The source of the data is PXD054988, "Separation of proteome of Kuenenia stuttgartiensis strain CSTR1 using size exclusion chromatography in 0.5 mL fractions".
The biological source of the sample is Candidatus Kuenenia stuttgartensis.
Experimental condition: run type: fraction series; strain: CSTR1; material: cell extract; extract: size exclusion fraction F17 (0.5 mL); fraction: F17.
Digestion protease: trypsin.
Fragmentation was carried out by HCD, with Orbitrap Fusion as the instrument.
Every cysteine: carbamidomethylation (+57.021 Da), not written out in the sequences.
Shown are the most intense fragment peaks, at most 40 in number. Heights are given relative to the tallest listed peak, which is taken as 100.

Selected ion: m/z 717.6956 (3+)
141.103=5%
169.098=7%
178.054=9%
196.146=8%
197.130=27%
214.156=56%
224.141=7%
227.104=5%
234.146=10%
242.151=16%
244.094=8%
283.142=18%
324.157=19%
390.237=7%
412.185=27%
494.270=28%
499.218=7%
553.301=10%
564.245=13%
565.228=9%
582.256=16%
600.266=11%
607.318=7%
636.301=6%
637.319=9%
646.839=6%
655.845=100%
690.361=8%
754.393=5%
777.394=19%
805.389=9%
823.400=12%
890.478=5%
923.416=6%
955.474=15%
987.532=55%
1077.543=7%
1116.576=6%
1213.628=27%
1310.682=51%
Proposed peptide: QLPANESTPPEPLSHYGVSK
Probability correct: 99%
Elemental formula: C95H147N25O32; Precursor mass error: +0.3 ppm; Explained intensity: 84%; Bond coverage: 11 of 19; Source protein: Putative UDP-glucose 4-epimerase (RmlB, Q1Q482); Protein's organism: Kuenenia stuttgartiensis
Matched peaks: 234.146 y2, 390.237 y4, 553.301 y5, 690.361 y6, 777.394 y7, 890.478 y8, 987.532 y9, 494.270 y9++, 1116.576 y10, 1213.628 y11, 607.318 y11++, 1310.682 y12, 655.845 y12++, 955.474 y18++, 637.319 y18+++, 242.151 b2, 646.839 y12-H2O++, 224.141 b2-H2O, 636.301 b6-NH3, 823.400 b8-H2O, 214.156 a2, 141.103 int PA-CO, 169.098 int PA, 227.104 int PE, 244.094 int NE, 283.142 int PAN, 324.157 int PPE, 412.185 int PANE, 499.218 int PANES, 600.266 int PANEST